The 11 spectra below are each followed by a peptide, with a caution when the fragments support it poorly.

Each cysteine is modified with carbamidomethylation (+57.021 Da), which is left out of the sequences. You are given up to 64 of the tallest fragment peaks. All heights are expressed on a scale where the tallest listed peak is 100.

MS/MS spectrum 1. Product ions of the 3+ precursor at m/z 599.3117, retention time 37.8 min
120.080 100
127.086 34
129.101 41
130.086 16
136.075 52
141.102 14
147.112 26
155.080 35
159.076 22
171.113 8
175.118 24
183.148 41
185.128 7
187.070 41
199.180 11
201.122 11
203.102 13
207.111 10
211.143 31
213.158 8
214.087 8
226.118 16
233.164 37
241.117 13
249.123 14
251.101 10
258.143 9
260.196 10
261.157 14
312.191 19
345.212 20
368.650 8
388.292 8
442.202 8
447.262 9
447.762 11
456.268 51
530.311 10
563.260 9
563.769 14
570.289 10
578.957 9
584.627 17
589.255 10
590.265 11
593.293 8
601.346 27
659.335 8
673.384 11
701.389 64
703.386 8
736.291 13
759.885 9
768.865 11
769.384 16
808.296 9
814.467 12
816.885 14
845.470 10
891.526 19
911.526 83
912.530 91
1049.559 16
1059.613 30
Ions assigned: 147.11 [y_1], 345.21 [y_3], 891.53 [y_8], 1059.61 [y_10], 530.31 [y_10^2], 155.08 [b_2], 226.12 [b_3], 589.26 [b_6], 736.29 [b_7], 129.10 [y_1-H2O], 130.09 [y_1-NH3], 127.09 [a_2], 593.29 [p-NH3^3], 120.08 [Imm-F]
ID: GPATDFM(ox)PAGTFIKPTK at M+1, 99%
Mods: oxidation on M7
Theoretical neutral mass: 1793.9022 Da
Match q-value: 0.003

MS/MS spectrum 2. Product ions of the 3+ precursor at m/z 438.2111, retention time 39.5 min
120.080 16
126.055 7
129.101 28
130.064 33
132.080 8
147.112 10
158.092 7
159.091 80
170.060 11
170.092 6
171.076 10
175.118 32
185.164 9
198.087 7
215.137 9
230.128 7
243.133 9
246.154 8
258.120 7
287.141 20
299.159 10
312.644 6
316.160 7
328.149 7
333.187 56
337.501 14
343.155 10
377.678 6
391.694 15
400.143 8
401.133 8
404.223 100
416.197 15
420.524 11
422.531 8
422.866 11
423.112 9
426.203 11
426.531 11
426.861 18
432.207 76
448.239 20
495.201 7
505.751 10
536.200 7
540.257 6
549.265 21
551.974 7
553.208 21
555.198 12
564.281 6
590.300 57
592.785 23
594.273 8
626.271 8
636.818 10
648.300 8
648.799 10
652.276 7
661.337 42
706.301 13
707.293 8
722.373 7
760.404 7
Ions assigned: 175.12 [y_1], 246.15 [y_2], 333.19 [y_3], 404.22 [y_4], 590.30 [y_5], 661.34 [y_6], 760.40 [y_7], 505.75 [y_9^2], 337.50 [y_9^3], 549.27 [y_10^2], 592.79 [y_11^2], 158.09 [y_1-NH3], 316.16 [y_3-NH3], 287.14 [y_5-NH3^2], 540.26 [y_10-H2O^2], 198.09 [b_2-H2O], 423.11 [b_4-NH3], 706.30 [b_7-NH3], 432.21 [p-H2O^3], 230.13 [internal-AW-CO], 258.12 [internal-AW], 159.09 [Imm-W]
ID: QSSDIVAWASAR with a sodium ion in place of a proton (+21.982 Da); the site is not settled, 90%

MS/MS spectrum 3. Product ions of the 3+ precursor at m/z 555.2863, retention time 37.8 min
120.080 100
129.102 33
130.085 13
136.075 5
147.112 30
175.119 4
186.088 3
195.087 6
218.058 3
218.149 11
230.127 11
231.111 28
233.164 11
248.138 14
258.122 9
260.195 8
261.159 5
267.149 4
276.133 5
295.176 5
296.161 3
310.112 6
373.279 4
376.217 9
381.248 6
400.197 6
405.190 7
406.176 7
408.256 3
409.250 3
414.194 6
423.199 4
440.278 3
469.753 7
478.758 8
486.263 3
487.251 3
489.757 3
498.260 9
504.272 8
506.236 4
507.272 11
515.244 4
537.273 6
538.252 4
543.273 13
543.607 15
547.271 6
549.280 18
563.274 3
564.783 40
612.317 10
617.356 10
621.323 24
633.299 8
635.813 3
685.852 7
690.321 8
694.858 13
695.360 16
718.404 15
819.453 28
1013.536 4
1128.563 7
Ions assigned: 147.11 [y_1], 218.15 [y_2], 376.22 [y_4], 504.27 [y_5], 617.36 [y_6], 718.40 [y_7], 819.45 [y_8], 478.76 [y_9^2], 1013.54 [y_10], 507.27 [y_10^2], 1128.56 [y_11], 564.78 [y_11^2], 621.32 [y_12^2], 694.86 [y_13^2], 276.13 [b_2], 423.20 [b_3], 129.10 [y_1-H2O], 130.09 [y_1-NH3], 486.26 [y_5-H2O], 487.25 [y_5-NH3], 469.75 [y_9-H2O^2], 498.26 [y_10-H2O^2], 612.32 [y_12-H2O^2], 685.85 [y_13-H2O^2], 258.12 [b_2-H2O], 405.19 [b_3-H2O], 406.18 [b_3-NH3], 633.30 [b_5-H2O], 690.32 [b_6-H2O], 414.19 [b_7-H2O^2], 515.24 [b_9-H2O^2], 635.81 [b_11-H2O^2], 248.14 [a_2], 549.28 [p-H2O^3], 195.09 [internal-GH], 233.16 [internal-FL-CO], 261.16 [internal-FL], 310.11 [internal-N(deam)GH], 120.08 [Imm-F], 695.36 [y_13^2 isotope]
ID: QFFLN(deam)GHTTLQGTAK, 99%
Mods: deamidation on N5
Theoretical neutral mass: 1662.8366 Da
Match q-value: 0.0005

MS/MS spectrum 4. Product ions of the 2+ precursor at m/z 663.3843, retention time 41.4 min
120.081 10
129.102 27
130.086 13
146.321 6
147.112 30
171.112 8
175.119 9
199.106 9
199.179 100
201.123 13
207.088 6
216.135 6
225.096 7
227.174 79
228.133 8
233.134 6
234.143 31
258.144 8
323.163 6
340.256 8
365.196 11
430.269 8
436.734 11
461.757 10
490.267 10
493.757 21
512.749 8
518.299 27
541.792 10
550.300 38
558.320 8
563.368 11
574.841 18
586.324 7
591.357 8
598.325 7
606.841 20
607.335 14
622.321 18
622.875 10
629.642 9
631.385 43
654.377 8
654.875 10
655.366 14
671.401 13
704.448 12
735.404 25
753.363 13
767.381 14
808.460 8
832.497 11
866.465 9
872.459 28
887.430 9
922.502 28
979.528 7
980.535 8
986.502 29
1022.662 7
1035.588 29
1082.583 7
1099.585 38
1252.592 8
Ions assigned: 147.11 [y_1], 234.14 [y_2], 622.32 [y_5], 735.40 [y_6], 872.46 [y_7], 436.73 [y_7^2], 986.50 [y_8], 493.76 [y_8^2], 1099.59 [y_9], 550.30 [y_9^2], 606.84 [y_10^2], 227.17 [b_2], 340.26 [b_3], 591.36 [b_5], 704.45 [b_6], 832.50 [b_7], 979.53 [b_8], 490.27 [b_8^2], 129.10 [y_1-H2O], 130.09 [y_1-NH3], 216.14 [y_2-H2O], 558.32 [y_5-CH4SO], 671.40 [y_6-CH4SO], 808.46 [y_7-CH4SO], 922.50 [y_8-CH4SO], 461.76 [y_8-CH4SO^2], 1035.59 [y_9-CH4SO], 518.30 [y_9-CH4SO^2], 541.79 [y_9-NH3^2], 574.84 [y_10-CH4SO^2], 598.33 [y_10-NH3^2], 199.18 [a_2], 631.39 [p-CH4SO^2], 654.38 [p-H2O^2], 654.88 [p-NH3^2], 201.12 [internal-LS], 228.13 [internal-IN], 980.54 [b_8 isotope]
ID: IIINHIQM(ox)LSK, 99%
Mods: oxidation on M8
Theoretical neutral mass: 1324.7537 Da
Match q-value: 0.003
Peptide ends: one end was not made by the enzyme

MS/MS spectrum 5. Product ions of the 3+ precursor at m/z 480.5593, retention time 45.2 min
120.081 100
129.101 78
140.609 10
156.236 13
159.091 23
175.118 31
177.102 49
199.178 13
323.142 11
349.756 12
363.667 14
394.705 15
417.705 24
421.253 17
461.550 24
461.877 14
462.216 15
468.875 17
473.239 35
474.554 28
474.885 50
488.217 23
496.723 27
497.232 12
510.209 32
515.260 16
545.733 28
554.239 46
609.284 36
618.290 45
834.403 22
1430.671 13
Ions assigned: 175.12 [y_1], 421.25 [y_3], 496.72 [y_7^2], 554.24 [y_8^2], 618.29 [y_9^2], 461.55 [y_10^3], 510.21 [b_8^2], 488.22 [y_7-NH3^2], 545.73 [y_8-NH3^2], 609.28 [y_9-H2O^2], 834.40 [b_7-H2O], 417.71 [b_7-H2O^2], 177.10 [a_2], 474.55 [p-H2O^3], 474.89 [p-NH3^3], 120.08 [Imm-F]
ID: GFKDQIYEVFR + a calcium ion in place of two protons (+37.947 Da) (site open), 90%

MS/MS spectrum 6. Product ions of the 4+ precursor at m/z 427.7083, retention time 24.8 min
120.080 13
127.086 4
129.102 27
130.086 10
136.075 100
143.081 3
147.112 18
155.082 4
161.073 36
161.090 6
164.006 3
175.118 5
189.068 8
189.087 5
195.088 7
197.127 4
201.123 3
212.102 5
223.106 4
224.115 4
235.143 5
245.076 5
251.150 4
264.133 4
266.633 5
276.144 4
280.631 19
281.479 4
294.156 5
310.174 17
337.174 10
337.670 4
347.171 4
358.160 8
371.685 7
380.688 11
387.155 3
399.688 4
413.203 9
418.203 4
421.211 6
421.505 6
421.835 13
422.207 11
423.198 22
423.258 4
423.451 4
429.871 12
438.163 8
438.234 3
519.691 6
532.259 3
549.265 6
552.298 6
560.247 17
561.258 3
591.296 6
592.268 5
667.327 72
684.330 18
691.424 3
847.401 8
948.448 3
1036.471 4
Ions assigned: 147.11 [y_1], 310.17 [y_2], 438.23 [y_3], 684.33 [y_5], 847.40 [y_6], 948.45 [y_7], 195.09 [b_2], 294.16 [b_3], 423.20 [b_4], 212.10 [b_4^2], 560.25 [b_5], 280.63 [b_5^2], 337.17 [b_6^2], 380.69 [b_7^2], 129.10 [y_1-H2O], 130.09 [y_1-NH3], 421.21 [y_3-NH3], 276.14 [b_3-H2O], 371.69 [b_7-H2O^2], 422.21 [b_8-H2O^2], 532.26 [a_5], 423.45 [p-NH3^4], 161.09 [internal-ST-CO], 189.09 [internal-ST], 201.12 [internal-LS], 251.15 [internal-HL], 136.08 [Imm-Y]
ID: HGVEHLSTYYT(-h2o)QYK, 75% or HGVEHLST(-h2o)YYTQYK, 10% or something unlisted, 15%
These differ only in where the modification sits.

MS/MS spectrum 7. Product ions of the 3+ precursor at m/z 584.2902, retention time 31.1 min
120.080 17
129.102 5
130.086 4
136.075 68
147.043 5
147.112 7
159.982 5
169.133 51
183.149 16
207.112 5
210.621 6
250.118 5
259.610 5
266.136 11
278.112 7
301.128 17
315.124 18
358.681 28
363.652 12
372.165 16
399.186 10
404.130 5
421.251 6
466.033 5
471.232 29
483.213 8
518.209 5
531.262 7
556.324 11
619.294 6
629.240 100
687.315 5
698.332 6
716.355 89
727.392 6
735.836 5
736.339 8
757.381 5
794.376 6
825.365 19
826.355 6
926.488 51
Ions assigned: 147.11 [y_1], 619.29 [y_6], 716.36 [y_7], 358.68 [y_7^2], 926.49 [y_9], 404.13 [b_3], 629.24 [b_5], 315.12 [b_5^2], 363.65 [b_6^2], 825.37 [b_7], 129.10 [y_1-H2O], 130.09 [y_1-NH3], 531.26 [b_5-H3PO4], 266.14 [b_5-H3PO4^2], 727.39 [b_7-H3PO4]
ID: HVS(ph)PQPVPIPGAQESK, 85% or something unlisted, 15%
Mods: phosphorylation on S3
Theoretical neutral mass: 1749.8451 Da
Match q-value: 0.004

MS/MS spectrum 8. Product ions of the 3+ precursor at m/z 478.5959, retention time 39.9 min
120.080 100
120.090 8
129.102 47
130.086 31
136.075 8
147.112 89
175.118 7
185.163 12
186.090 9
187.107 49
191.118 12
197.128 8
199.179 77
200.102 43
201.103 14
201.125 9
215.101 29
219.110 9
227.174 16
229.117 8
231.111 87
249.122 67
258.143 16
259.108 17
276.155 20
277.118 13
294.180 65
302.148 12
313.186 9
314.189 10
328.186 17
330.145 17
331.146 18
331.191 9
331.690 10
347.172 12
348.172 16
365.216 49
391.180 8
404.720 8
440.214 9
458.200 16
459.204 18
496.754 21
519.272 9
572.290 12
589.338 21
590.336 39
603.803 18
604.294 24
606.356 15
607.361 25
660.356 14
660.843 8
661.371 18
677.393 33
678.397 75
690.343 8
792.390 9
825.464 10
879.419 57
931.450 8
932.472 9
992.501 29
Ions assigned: 147.11 [y_1], 276.16 [y_2], 391.18 [y_3], 519.27 [y_4], 792.39 [y_6], 879.42 [y_7], 440.21 [y_7^2], 992.50 [y_8], 496.75 [y_8^2], 603.80 [y_10^2], 227.17 [b_2], 129.10 [y_1-H2O], 130.09 [y_1-NH3], 258.14 [y_2-H2O], 199.18 [a_2], 328.19 [internal-IDV]
ID: IIDVISCIKDEK at M+1, 99%
Mods: only the fixed ones
Theoretical neutral mass: 1431.7643 Da
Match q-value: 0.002

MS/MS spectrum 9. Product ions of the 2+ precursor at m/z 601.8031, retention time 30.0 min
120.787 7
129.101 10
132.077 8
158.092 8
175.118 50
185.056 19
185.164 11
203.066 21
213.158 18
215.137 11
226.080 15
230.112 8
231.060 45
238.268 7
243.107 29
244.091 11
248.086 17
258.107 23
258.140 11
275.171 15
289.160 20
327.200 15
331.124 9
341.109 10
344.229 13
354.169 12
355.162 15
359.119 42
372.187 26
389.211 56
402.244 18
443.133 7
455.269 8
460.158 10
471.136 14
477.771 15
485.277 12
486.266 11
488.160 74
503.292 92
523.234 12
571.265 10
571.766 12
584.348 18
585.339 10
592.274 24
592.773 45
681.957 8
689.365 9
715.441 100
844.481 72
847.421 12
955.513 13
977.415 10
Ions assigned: 175.12 [y_1], 289.16 [y_2], 402.24 [y_3], 503.29 [y_4], 715.44 [y_6], 844.48 [y_7], 231.06 [b_2], 359.12 [b_3], 488.16 [b_4], 158.09 [y_1-NH3], 485.28 [y_4-H2O], 486.27 [y_4-NH3], 584.35 [y_5-H2O], 585.34 [y_5-NH3], 955.51 [y_8-NH3], 477.77 [y_8-H2O^2], 341.11 [b_3-H2O], 471.14 [b_4-NH3], 203.07 [a_2], 331.12 [a_3], 185.16 [internal-IV-CO], 213.16 [internal-IV], 215.14 [internal-TL], 230.11 [internal-QE-CO], 244.09 [internal-DQ], 258.11 [internal-QE]
ID: DDQEIVTLNR, 99%
Mods: none
Theoretical neutral mass: 1201.5939 Da
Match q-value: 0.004
Peptide ends: one end was not made by the enzyme

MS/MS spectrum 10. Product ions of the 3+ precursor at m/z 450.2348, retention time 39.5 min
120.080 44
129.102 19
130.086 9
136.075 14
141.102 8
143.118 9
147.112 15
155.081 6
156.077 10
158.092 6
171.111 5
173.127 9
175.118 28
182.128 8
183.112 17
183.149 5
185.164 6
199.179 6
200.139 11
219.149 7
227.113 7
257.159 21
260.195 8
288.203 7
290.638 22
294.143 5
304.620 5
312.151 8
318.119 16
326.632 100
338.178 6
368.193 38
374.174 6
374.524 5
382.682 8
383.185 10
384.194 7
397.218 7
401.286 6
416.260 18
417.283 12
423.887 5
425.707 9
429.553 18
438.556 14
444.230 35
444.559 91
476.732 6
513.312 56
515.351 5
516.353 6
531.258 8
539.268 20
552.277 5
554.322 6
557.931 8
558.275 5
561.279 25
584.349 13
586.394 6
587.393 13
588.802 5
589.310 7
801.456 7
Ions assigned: 175.12 [y_1], 288.20 [y_2], 416.26 [y_4], 513.31 [y_5], 257.16 [y_5^2], 584.35 [y_6], 425.71 [y_8^2], 561.28 [y_11^2], 374.52 [y_11^3], 158.09 [y_1-NH3], 552.28 [y_11-H2O^2], 200.14 [a_2], 444.23 [p-H2O^3], 444.56 [p-NH3^3]
ID: QVAVTDIAPGALR + a calcium ion in place of two protons (+37.947 Da) (site open), 90%

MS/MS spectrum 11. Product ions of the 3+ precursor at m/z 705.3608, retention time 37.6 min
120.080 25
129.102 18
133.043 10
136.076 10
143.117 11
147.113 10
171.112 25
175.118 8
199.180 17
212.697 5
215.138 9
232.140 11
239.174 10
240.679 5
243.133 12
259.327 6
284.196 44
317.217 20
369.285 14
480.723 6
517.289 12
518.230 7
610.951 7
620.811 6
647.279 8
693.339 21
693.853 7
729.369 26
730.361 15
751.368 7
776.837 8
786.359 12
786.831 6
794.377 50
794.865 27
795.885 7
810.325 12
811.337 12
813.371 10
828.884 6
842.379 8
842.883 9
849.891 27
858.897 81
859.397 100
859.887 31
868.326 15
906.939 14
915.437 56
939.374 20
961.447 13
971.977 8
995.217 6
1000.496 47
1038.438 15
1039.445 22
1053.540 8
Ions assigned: 147.11 [y_1], 317.22 [y_3], 1053.54 [y_9], 794.38 [y_14^2], 858.90 [y_15^2], 915.44 [y_16^2], 971.98 [y_17^2], 1000.50 [y_18^2], 171.11 [b_2], 284.20 [b_3], 129.10 [y_1-H2O], 849.89 [y_15-H2O^2], 143.12 [a_2], 215.14 [internal-IE-CO], 243.13 [internal-IE], 120.08 [Imm-F], 859.40 [y_15^2 isotope]
ID: IGLIESDFNAHNDRVDGIK at M+1, 99%
Mods: none
Theoretical neutral mass: 2112.0600 Da
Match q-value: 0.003

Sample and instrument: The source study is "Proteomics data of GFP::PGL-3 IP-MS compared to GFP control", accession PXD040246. This one is from Caenorhabditis elegans. Recorded for this sample: material: embryos; treatment: heat stress (26 °C); extract: GFP-Trap immunoprecipitation. Proteins were subjected to digestion with trypsin. MS/MS on Orbitrap Exploris 480, fragmentation by HCD.